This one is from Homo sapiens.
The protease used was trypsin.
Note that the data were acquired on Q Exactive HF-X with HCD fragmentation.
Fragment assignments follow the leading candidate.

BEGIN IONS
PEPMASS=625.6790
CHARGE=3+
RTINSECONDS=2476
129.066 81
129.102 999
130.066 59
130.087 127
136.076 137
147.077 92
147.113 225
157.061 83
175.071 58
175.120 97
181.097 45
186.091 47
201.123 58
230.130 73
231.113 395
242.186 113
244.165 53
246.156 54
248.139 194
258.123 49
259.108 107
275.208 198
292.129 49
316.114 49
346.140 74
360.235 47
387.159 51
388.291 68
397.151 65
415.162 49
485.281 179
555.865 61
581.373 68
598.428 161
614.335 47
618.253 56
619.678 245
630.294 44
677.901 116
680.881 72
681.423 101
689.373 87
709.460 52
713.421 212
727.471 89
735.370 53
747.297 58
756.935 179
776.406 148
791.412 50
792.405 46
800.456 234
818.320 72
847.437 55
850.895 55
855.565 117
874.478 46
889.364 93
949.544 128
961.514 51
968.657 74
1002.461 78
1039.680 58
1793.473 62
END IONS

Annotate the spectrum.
{"147.113": "y1+ +K", "275.208": "y2+ +K", "388.291": "y3+ +I", "598.428": "y5+ +PI", "727.471": "y6+ +E", "855.565": "y7+ +K", "968.657": "y8+ +L", "1039.680": "y9+ +A", "555.865": "y10++ +A", "677.901": "y12++ +DE", "713.421": "y13++ +A", "756.935": "y14++ +S", "800.456": "y15++ +S", "129.102": "y1-H2O+", "130.087": "y1-NH3+", "709.460": "y6-H2O+", "258.123": "b2-H2O+", "259.108": "b2-NH3+", "346.140": "b3-NH3+", "618.253": "b6-H2O+", "747.297": "b7-H2O+", "889.364": "b9-H2O+", "1002.461": "b10-H2O+", "630.294": "b12-H2O++", "735.370": "b14-H2O++", "792.405": "b15-NH3++", "248.139": "a2+", "619.678": "precursor-H2O+++", "147.077": "int SS-CO", "157.061": "int SS-H2O", "175.071": "int SS", "242.186": "int LK", "316.114": "int ADE"}

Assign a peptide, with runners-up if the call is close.
QFSSADEAALKEPIIKK - high, 99%

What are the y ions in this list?
y1, y2, y3, y5, y6, y7, y8, y9, y10, y12, y13, y14 and y15.

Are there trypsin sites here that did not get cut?
2 left uncut: after K11 and K16.

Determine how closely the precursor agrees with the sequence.
Computed m/z 625.6789, giving +0.1 ppm error.